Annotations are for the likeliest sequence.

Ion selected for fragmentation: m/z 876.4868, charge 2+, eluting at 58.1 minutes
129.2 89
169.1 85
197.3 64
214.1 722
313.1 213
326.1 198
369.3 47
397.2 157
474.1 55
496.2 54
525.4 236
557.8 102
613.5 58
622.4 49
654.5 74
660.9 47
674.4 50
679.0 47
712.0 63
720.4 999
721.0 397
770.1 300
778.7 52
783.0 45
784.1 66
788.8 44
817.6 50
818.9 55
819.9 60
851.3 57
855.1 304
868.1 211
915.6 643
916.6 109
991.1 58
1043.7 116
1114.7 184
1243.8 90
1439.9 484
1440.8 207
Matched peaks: 915.6 is y9, 1043.7 is y10, 1114.7 is y11, 557.8 is y11(2+), 1243.8 is y12, 622.4 is y12(2+), 1439.9 is y14, 720.4 is y14(2+), 770.1 is y15(2+), 214.1 is b2, 313.1 is b3, 613.5 is y12-H2O(2+), 197.3 is b2-NH3, 1440.8 is y14+i
Interpretation: (carb)-AVVPVEAKPVTVTGADR
Estimated probability: 0.80
Runners-up: none found
Neutral mass: 1750.959 Da

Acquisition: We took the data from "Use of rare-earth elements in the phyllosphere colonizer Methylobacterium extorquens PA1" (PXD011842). Organism(s): Methylorubrum extorquens PA1. Protease: trypsin. Spectra from Orbitrap Fusion, fragmentation method HCD. The fragment scans are low resolution (about ±0.5 m/z).